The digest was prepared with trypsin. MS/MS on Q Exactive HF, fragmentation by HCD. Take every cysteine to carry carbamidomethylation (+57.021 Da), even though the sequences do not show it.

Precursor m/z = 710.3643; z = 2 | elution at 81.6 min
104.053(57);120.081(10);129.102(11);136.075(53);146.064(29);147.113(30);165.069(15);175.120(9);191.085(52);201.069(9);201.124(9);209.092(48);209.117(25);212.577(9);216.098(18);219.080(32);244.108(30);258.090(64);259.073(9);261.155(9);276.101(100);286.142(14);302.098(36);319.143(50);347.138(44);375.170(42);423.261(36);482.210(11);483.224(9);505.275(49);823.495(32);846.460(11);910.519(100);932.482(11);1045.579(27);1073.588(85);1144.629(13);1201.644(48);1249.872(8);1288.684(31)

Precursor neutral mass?
1418.714 Da, found by subtracting 1.00728 from the m/z and multiplying the difference by 2.

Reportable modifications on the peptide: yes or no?
No, there is none to report.

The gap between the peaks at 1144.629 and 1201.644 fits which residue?
The residue mass of glycine (G) is 57.021, which matches the gap of 57.015.

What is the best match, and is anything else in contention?
1. MSGAYSLSTVYLK 99%

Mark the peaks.
y1 (147.113), y3 (423.261), y7 (823.495), y8 (910.519), y9 (1073.588), y10 (1144.629), y11 (1201.644), y12 (1288.684), b2 (219.080), b3 (276.101), b4 (347.138), y1-H2O (129.102), b2-H2O (201.069), b3-H2O (258.090), a2 (191.085), a4 (319.143), int SL (201.124), int SGA (216.098), immonium M (104.053), immonium Y (136.075)

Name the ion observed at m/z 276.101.
Ion b3 is the peak at m/z 276.101: the first 3 residues (MSG), charge 1+.

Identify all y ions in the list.
y1, y3, y7, y8, y9, y10, y11 and y12.

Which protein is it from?
Penicillin-binding protein (BSQ49_07740, A0A3S6QQ09, Liquorilactobacillus hordei), residues 189 to 201.